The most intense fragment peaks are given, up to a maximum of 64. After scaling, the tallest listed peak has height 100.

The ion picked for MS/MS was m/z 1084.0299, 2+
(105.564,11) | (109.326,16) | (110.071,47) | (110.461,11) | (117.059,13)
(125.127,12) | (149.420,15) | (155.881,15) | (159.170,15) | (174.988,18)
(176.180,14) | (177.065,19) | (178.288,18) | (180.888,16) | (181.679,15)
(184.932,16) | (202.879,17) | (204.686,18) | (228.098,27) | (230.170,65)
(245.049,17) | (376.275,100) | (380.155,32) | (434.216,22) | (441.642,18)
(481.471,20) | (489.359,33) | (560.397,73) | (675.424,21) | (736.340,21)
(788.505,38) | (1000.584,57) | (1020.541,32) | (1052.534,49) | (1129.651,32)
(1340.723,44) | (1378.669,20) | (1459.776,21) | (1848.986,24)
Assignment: (ac)-M(ox)NGTLDHPDQPDLDAIK(tmt), high
Chemical formula: C89[13C]4H148N23[15N]O33S
Explained intensity: 47%
Order taken from the database: M1-H7, P8-Q10, P11-D12
Peaks accounted for:
  110.071 imm. H
  230.170 cleaved tag
  376.275 y1+
  489.359 y2+
  560.397 y3+
  675.424 y4+
  788.505 y5+
  1000.584 y7+
  1340.723 y10+
  1459.776 y11-H2O+

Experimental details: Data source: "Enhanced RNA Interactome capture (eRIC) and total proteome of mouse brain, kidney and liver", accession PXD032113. The analysed material came from Mus musculus. Sample details: strain: C57BL/6J; genotype: wild type. The peptides come from proteins digested with trypsin. Analysis was carried out on Orbitrap Fusion Lumos.